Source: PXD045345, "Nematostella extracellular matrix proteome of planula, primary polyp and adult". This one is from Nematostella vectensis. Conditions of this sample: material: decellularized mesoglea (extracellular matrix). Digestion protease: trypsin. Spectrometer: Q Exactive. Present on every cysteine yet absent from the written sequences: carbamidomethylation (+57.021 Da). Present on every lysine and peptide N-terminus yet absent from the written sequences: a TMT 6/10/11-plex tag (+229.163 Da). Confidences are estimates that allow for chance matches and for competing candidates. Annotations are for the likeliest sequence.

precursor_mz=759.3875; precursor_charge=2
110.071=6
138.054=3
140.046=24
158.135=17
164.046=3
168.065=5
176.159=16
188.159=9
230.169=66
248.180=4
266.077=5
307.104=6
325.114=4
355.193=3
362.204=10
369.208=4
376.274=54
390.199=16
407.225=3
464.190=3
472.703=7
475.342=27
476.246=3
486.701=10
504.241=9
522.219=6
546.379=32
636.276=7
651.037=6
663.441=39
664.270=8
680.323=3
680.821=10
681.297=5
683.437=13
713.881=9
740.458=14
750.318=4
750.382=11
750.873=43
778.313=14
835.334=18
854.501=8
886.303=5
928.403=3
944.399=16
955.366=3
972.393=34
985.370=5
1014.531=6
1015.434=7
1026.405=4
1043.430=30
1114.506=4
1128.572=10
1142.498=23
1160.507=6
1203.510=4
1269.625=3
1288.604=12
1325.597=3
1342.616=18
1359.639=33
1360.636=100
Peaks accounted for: 230.169 -> tag ion, 376.274 -> y1, 750.873 -> precursor-NH3^2, 972.393 -> b6, 546.379 -> y3, 1043.430 -> b7, 475.342 -> y2, 1142.498 -> b8, 835.334 -> b5, 944.399 -> a6, 390.199 -> b1, 778.313 -> b4, 740.458 -> y5, 683.437 -> y4, 750.382 -> precursor-H2O^2, 362.204 -> a1, 486.701 -> b6^2, 1128.572 -> y8, 504.241 -> b2, 664.270 -> b3, 854.501 -> y6, 636.276 -> a3, 1015.434 -> a7, 522.219 -> b7^2, 1014.531 -> y7, 110.071 -> imm H, 1114.506 -> a8, 750.318 -> a4, 1026.405 -> b7-NH3, 955.366 -> b6-NH3, 476.246 -> a2
First choice: CNCNGHAVK
ID confidence: 0.99
Modified residues: only the fixed ones
Molecular formula: C56[13C]8H106N18[15N]2O18S2
Theoretical neutral mass: 1516.7644 Da
Error: -2.6 ppm
Protein's organism: Nematostella vectensis
Observed mass: 1516.760 Da
Order not fixed by the main ion series: none